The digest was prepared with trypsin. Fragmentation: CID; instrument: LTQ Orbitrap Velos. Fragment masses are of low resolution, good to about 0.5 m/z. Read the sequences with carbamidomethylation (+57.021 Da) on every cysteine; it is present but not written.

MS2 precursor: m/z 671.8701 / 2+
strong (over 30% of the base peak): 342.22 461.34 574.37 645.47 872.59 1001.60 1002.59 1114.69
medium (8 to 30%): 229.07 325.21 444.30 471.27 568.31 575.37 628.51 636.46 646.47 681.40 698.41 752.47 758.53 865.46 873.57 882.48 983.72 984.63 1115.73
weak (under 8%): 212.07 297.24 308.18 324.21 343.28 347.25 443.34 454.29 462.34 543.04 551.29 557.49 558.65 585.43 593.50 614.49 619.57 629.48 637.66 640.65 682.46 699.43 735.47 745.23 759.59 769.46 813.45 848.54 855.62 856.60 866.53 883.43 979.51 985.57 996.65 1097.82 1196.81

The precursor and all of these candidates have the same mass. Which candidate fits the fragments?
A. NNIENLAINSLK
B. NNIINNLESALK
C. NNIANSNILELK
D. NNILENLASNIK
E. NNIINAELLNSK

Answer A: NNIENLAINSLK.

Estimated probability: 0.99
What each peak is: y(9)+ = 1001.60; y(6)+ = 645.47; y(8)+ = 872.59; y(4)+ = 461.34; y(9)+ isotope = 1002.59; y(5)+ = 574.37; y(10)+ = 1114.69; b(3)+ = 342.22; y(7)+ = 758.53; b(2)+ = 229.07; y(6)+ isotope = 646.47; y(10)+ isotope = 1115.73; b(8)-NH3+ = 865.46; b(7)-NH3+ = 752.47; b(6)+ = 698.41; y(8)+ isotope = 873.57; b(3)-NH3+ = 325.21; b(8)+ = 882.48; y(9)-NH3+ = 984.63; b(6)-NH3+ = 681.40; b(4)+ = 471.27; b(5)-NH3+ = 568.31; y(5)+ isotope = 575.37; y(4)-NH3+ = 444.30; y(3)+ = 347.25; b(7)+ = 769.46; b(8)+ isotope = 883.43; b(2)-NH3+ = 212.07; y(7)+ isotope = 759.59; b(6)+ isotope = 699.43; b(5)+ = 585.43; y(4)+ isotope = 462.34; y(8)-NH3+ = 855.62; y(9)-NH3+ isotope = 985.57; b(11)+ = 1196.81; b(8)-NH3+ isotope = 866.53; b(3)-H2O+ = 324.21; b(9)-NH3+ = 979.51; b(4)-NH3+ = 454.29; b(9)+ = 996.65; b(6)-NH3+ isotope = 682.46